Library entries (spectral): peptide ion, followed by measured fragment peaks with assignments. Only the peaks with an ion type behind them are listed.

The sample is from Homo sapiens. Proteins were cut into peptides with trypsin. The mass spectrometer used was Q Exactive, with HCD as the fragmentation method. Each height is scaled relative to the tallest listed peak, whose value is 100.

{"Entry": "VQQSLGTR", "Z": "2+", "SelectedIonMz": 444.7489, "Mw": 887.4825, "peaks": [[101.071, 5, "imm. Q"], [158.092, 2, "y1-NH3"], [175.119, 9, "y1"], [200.139, 2, "a2"], [211.108, 16, "b2-NH3"], [216.098, 2, "internal QS"], [228.134, 24, "b2"], [257.124, 3, "internal QQ"], [276.167, 2, "y2"], [316.161, 3, "y3-NH3"], [322.180, 4, "y6-H2O²⁺"], [333.188, 21, "y3"], [356.192, 2, "b3"], [386.209, 23, "y7-H2O²⁺"], [429.245, 2, "y4-NH3"], [533.303, 41, "y5"], [643.351, 13, "y6-H2O"], [644.336, 15, "y6-NH3"], [661.361, 100, "y6"], [772.393, 23, "y7-NH3"], [789.419, 11, "y7"]]}
Estimated confidence: firm, 99%

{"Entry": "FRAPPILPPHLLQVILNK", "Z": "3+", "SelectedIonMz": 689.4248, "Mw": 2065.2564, "peaks": [[110.071, 7, "imm. H"], [120.081, 3, "imm. F"], [129.102, 23, "y1-H2O"], [130.086, 5, "y1-NH3"], [147.112, 11, "y1"], [236.637, 3, "b4²⁺"], [244.129, 7, "y2-NH3"], [261.155, 19, "y2"], [285.163, 13, "b5²⁺"], [287.149, 4, "b2-NH3"], [304.176, 8, "b2"], [332.171, 3, "internal PPH"], [341.218, 4, "internal LQV"], [341.705, 5, "b6²⁺"], [374.239, 12, "y3"], [375.213, 5, "b3"], [398.247, 7, "b7²⁺"], [445.253, 4, "internal LPPH"], [446.773, 6, "b8²⁺"], [454.302, 4, "internal LLQV"], [487.322, 5, "y4"], [539.341, 7, "y9²⁺"], [558.335, 3, "internal PPHLL"], [563.828, 14, "b10²⁺"], [587.868, 7, "y10²⁺"], [620.370, 14, "b11²⁺"], [627.881, 4, "y11-NH3²⁺"], [636.393, 40, "y11²⁺"], [654.407, 8, "a6"], [676.912, 9, "b12²⁺"], [677.414, 9, "b12²⁺ isotope"], [682.401, 39, "b6"], [686.395, 7, "internal PPHLLQ"], [714.448, 4, "y6"], [740.940, 31, "b13²⁺"], [767.490, 30, "a7"], [790.474, 27, "b14²⁺"], [795.485, 100, "b7"], [827.533, 13, "y7"], [847.017, 8, "b15²⁺"], [847.518, 10, "b15²⁺ isotope"], [940.617, 9, "y8"], [1077.674, 9, "y9"], [1126.659, 7, "b10"], [1174.728, 18, "y10"], [1271.781, 12, "y11"]]}
Estimated confidence: firm, 99%

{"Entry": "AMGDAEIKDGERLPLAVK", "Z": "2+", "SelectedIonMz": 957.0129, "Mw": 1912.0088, "peaks": [[129.102, 33, "y1-H2O"], [130.086, 16, "y1-NH3"], [147.112, 35, "y1"], [175.090, 25, "a2"], [203.084, 17, "b2"], [246.181, 23, "y2"], [282.182, 11, "internal PLA"], [304.096, 10, "internal MGD"], [317.218, 29, "y3"], [373.135, 10, "internal GDAE"], [375.133, 30, "b4"], [446.169, 14, "b5"], [527.354, 37, "y5"], [557.202, 13, "b6-H2O"], [575.212, 54, "b6"], [640.437, 12, "y6"], [669.906, 20, "y12²⁺"], [688.294, 23, "b7"], [734.429, 12, "y13²⁺"], [769.947, 74, "y14²⁺"], [796.536, 20, "y7"], [798.904, 14, "b15²⁺"], [834.423, 66, "b16²⁺"], [855.972, 27, "y16²⁺"], [883.957, 64, "b17²⁺"], [921.491, 13, "y17²⁺"], [931.416, 46, "b9"], [948.004, 43, "precursor-H2O²⁺"], [948.510, 59, "precursor-H2O²⁺ isotope"], [982.602, 96, "y9"], [1079.612, 21, "y10-H2O"], [1097.629, 78, "y10"], [1225.724, 100, "y11"], [1273.581, 13, "b12"], [1338.808, 45, "y12"], [1358.675, 11, "a13"], [1386.666, 26, "b13"], [1467.849, 14, "y13"], [1596.799, 13, "b15"], [1667.834, 13, "b16"]]}
Estimated confidence: firm, 99%

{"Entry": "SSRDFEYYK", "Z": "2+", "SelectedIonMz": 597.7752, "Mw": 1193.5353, "peaks": [[101.107, 2, "imm. K"], [102.055, 2, "imm. E"], [120.081, 6, "imm. F"], [129.102, 54, "y1-H2O"], [130.086, 43, "y1-NH3"], [136.076, 100, "imm. Y"], [147.076, 2, "a2"], [147.113, 71, "y1"], [175.071, 3, "b2"], [292.165, 7, "y2-H2O"], [310.176, 28, "y2"], [361.658, 6, "b6²⁺"], [446.199, 9, "b4"], [473.238, 10, "y3"], [588.769, 6, "precursor-H2O²⁺"], [593.267, 6, "b5"], [694.312, 11, "a6"], [704.297, 2, "b6-H2O"], [722.308, 82, "b6"], [749.350, 5, "y5"], [857.377, 28, "a7"], [885.371, 82, "b7"], [1020.438, 42, "a8"], [1048.434, 39, "b8"]]}
Estimated confidence: firm, 99%